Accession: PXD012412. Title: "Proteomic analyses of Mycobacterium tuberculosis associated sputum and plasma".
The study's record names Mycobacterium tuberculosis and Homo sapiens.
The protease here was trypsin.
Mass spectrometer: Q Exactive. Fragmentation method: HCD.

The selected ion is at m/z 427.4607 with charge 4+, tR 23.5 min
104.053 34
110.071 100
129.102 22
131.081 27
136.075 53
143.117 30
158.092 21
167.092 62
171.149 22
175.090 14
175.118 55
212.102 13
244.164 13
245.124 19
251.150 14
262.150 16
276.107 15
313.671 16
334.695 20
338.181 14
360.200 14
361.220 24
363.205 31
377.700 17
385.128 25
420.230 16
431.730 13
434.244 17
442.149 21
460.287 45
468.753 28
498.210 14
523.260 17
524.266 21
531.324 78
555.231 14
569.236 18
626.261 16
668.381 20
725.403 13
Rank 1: no reliable match
Measured neutral mass: 1705.814 Da